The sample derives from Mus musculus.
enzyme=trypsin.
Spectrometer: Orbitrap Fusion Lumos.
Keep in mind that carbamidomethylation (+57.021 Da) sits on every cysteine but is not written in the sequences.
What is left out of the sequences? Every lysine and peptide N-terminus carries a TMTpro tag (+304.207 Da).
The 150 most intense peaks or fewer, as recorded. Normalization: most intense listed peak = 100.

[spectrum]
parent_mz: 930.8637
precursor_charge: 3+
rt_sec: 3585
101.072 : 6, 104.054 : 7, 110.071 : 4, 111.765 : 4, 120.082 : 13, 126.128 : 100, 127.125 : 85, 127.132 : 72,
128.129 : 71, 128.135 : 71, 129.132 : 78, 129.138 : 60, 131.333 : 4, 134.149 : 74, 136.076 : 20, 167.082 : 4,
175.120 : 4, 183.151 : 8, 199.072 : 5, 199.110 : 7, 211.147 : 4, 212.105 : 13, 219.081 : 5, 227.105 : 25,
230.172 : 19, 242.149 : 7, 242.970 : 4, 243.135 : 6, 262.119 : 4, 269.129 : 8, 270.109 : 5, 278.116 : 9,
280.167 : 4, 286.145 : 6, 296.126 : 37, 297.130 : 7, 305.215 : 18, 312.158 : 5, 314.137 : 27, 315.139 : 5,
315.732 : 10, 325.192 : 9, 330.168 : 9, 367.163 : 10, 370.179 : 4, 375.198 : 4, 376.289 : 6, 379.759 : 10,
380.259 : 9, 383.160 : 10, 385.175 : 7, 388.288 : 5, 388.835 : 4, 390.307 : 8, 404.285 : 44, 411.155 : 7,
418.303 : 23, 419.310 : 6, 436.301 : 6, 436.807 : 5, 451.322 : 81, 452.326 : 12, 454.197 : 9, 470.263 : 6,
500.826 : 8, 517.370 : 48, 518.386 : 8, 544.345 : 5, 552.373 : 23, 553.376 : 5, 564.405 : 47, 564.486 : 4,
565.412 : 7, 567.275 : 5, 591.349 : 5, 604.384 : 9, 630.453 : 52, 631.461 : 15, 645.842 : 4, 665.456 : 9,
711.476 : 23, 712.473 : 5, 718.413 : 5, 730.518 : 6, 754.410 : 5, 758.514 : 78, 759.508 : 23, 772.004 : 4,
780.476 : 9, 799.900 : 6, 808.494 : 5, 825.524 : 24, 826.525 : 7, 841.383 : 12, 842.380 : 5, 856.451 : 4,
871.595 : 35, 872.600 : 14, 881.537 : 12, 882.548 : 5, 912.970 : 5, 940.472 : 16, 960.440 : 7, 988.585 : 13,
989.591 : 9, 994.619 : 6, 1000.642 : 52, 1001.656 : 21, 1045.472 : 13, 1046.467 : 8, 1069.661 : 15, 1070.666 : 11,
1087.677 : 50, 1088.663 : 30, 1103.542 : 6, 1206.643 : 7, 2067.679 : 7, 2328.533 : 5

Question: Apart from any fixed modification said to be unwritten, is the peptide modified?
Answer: Nope.

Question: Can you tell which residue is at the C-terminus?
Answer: It is lysine (K).

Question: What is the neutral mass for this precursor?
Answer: 2789.569 Da, calculated as (m/z − 1.00728) × 3.

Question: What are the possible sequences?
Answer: VILQLESPESALSMYNFLK, almost certain

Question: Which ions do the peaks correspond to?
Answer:
imm(Q)	101.072
imm(M)	104.054
imm(F)	120.082
reporter ion	126.128
reporter ion	127.125
reporter ion	127.132
reporter ion	128.129
reporter ion	128.135
reporter ion	129.132
reporter ion	129.138
reporter ion	134.149
imm(Y)	136.076
internal-PE-CO	199.110
internal-SM	219.081
internal-PE	227.105
internal-LE	243.135
internal-NF	262.119
internal-YN	278.116
internal-ESP-H2O	296.126
internal-ESP-H2O 13C	297.130
tag ion	305.215
internal-LES-H2O	312.158
internal-ESP	314.137
internal-ESP 13C	315.139
internal-LES	330.168
a1	376.289
internal-PESA	385.175
b1	404.285
y1	451.322
y1 13C	452.326
b2	517.370
y2	564.405
y2 13C	565.412
b3	630.453
b3 13C	631.461
y3	711.476
y3 13C	712.473
a4	730.518
b4	758.514
y4-NH3	808.494
y4	825.524
y4 13C	826.525
b5	871.595
b5 13C	872.600
y5	988.585
y5 13C	989.591
b6	1000.642
b7-H2O	1069.661
b7-H2O 13C	1070.666
b7	1087.677

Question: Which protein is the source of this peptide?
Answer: Zinc finger protein 638 (Znf638, Q61464), residues 1043 to 1061; number of other genes with the same peptide: 1.